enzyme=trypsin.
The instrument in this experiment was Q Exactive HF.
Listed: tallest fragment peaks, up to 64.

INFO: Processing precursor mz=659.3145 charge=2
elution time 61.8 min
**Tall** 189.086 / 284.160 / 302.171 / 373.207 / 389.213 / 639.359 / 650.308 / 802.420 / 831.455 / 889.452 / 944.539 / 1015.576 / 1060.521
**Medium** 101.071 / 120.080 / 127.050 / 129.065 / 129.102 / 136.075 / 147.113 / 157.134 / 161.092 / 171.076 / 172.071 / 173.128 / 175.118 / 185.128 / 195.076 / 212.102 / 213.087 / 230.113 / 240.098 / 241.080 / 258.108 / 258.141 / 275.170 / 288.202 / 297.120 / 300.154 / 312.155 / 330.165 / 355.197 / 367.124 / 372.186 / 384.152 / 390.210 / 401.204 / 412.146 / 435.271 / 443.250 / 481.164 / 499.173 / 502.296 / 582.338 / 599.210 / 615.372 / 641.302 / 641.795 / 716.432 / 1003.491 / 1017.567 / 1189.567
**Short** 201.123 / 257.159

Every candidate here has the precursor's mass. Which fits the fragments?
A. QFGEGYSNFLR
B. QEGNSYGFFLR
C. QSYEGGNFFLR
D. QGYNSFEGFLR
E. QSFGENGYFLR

B = QEGNSYGFFLR. How many b and y ions does each candidate match? 4 for A, 11 for B, 5 for C, 4 for D and 4 for E.

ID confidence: 99%
Fragment ions: y1 = 175.118, y2 = 288.202, y3 = 435.271, y4 = 582.338, y5 = 639.359, y6 = 802.420, y7 = 889.452, y8 = 1003.491, y9 = 1060.521, y10 = 1189.567, b2 = 258.108, b2-H2O = 240.098, b2-NH3 = 241.080, b3-H2O = 297.120, b4-NH3 = 412.146, b5-NH3 = 499.173, a1 = 101.071, a2 = 230.113, prec-H2O 2+ = 650.308, internal GN = 172.071, immonium F = 120.080, immonium Y = 136.075
Likely co-fragmented peptide: TSIAIDTIINQK [z=2] - y1 = 147.113, b2 = 189.086, y2 = 275.170, b3 = 302.171, b4 = 373.207, y3 = 389.213, y4 = 502.296, y6 = 716.432, y7 = 831.455, y8 = 944.539, y9 = 1015.576